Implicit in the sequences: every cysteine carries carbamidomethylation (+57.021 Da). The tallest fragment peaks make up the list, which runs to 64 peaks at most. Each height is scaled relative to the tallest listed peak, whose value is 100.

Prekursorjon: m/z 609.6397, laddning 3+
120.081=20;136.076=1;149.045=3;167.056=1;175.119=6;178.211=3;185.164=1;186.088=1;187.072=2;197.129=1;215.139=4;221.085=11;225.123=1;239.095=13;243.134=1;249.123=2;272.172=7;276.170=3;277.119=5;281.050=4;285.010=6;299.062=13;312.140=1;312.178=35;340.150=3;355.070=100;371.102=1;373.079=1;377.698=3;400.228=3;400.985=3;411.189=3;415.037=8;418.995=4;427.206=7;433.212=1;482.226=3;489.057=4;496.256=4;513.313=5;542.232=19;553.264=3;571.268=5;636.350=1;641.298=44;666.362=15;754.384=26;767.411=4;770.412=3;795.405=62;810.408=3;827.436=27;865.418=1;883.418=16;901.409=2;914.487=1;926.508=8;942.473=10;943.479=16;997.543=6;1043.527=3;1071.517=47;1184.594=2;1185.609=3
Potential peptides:
1. ELDAAAMQAVGQELQPR: 0.90
Chemical formula: C76H127N23O27S; Monoisotopic mass: 1825.8992 Da; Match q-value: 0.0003; Organism: Trichoplusia ni; Neutral mass: 1825.897 Da
Fragment ions: 175.119 = y1 | 215.139 = a2 | 225.123 = b2-18 | 243.134 = b2 | 272.172 = y2 | 340.150 = b3-18 | 400.228 = y3 | 411.189 = b4-18 | 482.226 = b5-18 | 513.313 = y4 | 553.264 = b6-18 | 571.268 = b6 | 770.412 = y6 | 810.408 = y7-17 | 827.436 = y7 | 901.409 = b9 | 926.508 = y8 | 997.543 = y9

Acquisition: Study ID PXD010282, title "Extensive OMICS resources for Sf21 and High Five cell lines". Organisms in this study: Spodoptera frugiperda and Trichoplusia ni. Sample details: strain: High Five; material: cells; extract: tryptic peptides, high pH reversed-phase prefractionated; method: MaxQuant Andromeda peak list, HCD FTMS. Cleavage enzyme: trypsin. Processing: isotope clusters collapsed and converted to charge 1; other peaks left as measured.